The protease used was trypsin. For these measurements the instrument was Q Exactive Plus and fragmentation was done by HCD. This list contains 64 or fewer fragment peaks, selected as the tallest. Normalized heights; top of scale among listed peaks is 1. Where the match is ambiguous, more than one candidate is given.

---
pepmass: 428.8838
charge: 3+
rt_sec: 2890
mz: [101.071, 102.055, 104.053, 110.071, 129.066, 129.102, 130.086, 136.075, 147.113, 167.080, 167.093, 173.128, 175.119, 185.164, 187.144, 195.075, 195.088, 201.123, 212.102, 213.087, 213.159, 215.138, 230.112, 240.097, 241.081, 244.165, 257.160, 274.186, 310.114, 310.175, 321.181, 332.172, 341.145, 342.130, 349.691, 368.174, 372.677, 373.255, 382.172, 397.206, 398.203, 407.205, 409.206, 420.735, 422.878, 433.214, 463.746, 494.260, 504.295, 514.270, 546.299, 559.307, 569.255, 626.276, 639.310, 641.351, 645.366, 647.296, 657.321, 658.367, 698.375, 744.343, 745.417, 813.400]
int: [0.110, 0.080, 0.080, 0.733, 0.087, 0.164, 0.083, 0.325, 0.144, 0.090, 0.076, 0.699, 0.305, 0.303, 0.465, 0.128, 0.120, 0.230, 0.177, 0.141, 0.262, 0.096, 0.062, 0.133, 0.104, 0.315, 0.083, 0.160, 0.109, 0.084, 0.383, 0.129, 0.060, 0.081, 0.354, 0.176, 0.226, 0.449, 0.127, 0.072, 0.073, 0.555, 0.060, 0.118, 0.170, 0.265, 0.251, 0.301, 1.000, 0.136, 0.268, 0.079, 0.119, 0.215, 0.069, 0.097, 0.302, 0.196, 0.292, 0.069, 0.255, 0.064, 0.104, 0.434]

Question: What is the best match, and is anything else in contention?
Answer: QETLDGHMVVR, confident

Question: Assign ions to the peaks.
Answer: a_1 = 101.071, imm. E = 102.055, imm. M = 104.053, imm. H = 110.071, int(GH-CO) = 167.093, y_1 = 175.119, int(TL-CO) = 187.144, int(GH) = 195.088, int(TL) = 215.138, a_2 = 230.112, b_2-H2O = 240.097, b_2-NH3 = 241.081, y_2-NH3 = 257.160, y_2 = 274.186, int(DGH) = 310.114, y_5++ = 321.181, b_3-H2O = 341.145, b_3-NH3 = 342.130, y_6++ = 349.691, int(HMV) = 368.174, y_3 = 373.255, b_7-H2O++ = 382.172, y_7-H2O++ = 398.203, y_7++ = 407.205, p-H2O+++ = 422.878, y_8++ = 463.746, y_4 = 504.295, y_9++ = 514.270, b_5-H2O = 569.255, b_6-H2O = 626.276, y_5 = 641.351, y_6 = 698.375, y_7 = 813.400